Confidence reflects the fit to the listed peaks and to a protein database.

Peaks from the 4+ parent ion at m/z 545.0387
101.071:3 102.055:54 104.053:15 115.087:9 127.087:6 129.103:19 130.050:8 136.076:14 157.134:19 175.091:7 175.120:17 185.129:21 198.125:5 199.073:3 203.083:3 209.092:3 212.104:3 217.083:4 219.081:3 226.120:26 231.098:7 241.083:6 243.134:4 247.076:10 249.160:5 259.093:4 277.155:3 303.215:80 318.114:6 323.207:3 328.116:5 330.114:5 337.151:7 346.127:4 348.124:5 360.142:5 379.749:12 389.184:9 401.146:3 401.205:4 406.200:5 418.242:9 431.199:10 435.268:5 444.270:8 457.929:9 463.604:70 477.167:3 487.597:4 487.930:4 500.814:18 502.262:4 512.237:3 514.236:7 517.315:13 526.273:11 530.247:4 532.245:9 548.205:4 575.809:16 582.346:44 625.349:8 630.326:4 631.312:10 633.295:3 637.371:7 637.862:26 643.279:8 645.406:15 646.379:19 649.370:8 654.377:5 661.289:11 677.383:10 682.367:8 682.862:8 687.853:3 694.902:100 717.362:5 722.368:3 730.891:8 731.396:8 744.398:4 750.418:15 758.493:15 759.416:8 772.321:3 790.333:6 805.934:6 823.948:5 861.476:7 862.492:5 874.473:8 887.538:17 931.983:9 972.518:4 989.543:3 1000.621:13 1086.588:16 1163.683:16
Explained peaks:
mz,ion
104.053,Imm-M
136.076,Imm-Y
175.120,y1+
487.597,y12+++
487.930,y12+++ iso1
526.273,y8++
575.809,y9++
625.349,y10++
630.326,b6+
649.370,y5+
682.367,y11++
717.362,b7+
730.891,y12++
731.396,y12++ iso1
Match: AKIDMASPNVVMRDPTLYR
Posterior probability: 90%
Modifications: none; Chemical formula: C94H157N27O28S2; Calculated mass: 2176.1133 Da; Error: +5.7 ppm; Explained intensity: 12%; Bond coverage: 8 of 18; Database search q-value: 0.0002; Taxon: Nitratidesulfovibrio vulgaris; Observed mass: 2176.126 Da

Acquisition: Species listed for the study: Nitratidesulfovibrio vulgaris str. Hildenborough and Methanococcus maripaludis S2. Experimental condition: material: whole cells; medium: CCMA medium, anaerobic, 37 °C; time: stationary phase. The peptides result from digestion with trypsin. Precursors were fragmented using HCD; instrument: Orbitrap Exploris 480.